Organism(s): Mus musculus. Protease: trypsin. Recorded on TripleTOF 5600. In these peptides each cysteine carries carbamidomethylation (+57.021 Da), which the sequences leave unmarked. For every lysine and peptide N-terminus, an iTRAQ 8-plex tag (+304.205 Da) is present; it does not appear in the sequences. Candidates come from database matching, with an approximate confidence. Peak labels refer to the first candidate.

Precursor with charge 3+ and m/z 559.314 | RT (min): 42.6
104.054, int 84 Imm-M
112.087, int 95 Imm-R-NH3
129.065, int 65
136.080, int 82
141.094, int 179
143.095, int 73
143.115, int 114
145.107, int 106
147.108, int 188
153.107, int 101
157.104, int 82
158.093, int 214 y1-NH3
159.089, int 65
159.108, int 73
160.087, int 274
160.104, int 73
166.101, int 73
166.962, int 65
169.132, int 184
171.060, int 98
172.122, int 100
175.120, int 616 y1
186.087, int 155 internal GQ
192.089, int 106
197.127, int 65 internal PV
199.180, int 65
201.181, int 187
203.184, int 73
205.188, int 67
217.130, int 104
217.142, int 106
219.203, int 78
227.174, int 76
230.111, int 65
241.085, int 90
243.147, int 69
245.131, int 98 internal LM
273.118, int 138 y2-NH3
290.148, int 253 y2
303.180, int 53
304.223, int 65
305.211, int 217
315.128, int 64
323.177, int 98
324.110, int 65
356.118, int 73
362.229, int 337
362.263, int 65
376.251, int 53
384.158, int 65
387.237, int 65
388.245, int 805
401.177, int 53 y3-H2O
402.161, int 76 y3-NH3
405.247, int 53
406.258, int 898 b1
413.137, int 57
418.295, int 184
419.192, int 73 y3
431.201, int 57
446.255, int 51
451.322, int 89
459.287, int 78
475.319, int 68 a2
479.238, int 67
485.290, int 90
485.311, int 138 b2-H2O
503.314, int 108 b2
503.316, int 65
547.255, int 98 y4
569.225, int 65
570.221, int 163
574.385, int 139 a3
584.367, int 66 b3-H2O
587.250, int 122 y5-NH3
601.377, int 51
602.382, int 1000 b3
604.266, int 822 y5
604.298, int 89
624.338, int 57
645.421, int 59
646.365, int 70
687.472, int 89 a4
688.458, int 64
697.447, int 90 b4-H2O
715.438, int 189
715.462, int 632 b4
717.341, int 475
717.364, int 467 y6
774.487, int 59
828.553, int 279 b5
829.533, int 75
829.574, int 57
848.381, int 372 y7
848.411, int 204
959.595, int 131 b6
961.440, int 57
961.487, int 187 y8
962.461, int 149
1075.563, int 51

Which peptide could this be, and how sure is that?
{"TPVLLMLGQEDR": 0.99}

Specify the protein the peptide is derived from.
Acylamino-acid-releasing enzyme (Apeh, Q8R146), residues 665 to 676.